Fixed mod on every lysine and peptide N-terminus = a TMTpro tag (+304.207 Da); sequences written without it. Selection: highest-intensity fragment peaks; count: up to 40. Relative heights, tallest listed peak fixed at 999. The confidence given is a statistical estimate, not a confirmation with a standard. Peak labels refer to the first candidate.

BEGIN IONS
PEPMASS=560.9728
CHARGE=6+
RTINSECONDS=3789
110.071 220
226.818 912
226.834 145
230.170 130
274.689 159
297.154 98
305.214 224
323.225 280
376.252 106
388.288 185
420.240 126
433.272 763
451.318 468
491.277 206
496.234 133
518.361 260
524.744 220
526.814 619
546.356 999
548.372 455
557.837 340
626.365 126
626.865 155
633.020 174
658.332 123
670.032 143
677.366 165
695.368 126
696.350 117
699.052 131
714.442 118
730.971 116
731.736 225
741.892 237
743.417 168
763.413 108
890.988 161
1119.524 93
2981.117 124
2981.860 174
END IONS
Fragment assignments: 451.318: y1 +K; 548.372: y2 +P; 274.689: y2 2+; 670.032: y15 3+; 420.240: b1 +D; 491.277: b2 +A; 526.814: b4 2+ +EK; 677.366: b6 2+ +WD; 741.892: b7 2+ +E; 110.071: imm. H; 305.214: whole tag
Suggested sequence: DAEKWDEVPQIDRDHEGALPK
How sure: good, 90%
PTMs: only the fixed ones
Formula: C130[13C]21H237N33[15N]6O46
Mass error: -0.0 ppm
Explained intensity: 31%
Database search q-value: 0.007
From protein: L-glutamate gamma-semialdehyde dehydrogenase (putA, Q6MNK1)
Position in protein: 170-190
Species: Bdellovibrio bacteriovorus

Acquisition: Source species: Bdellovibrio bacteriovorus HD100. Recorded for this sample: strain: HD100 and K-12 MG1655; material: cell pellet; genotype: wild type; medium: Ca/HEPES buffer. For digestion, trypsin was used. Acquisition instrument: Orbitrap Fusion Lumos.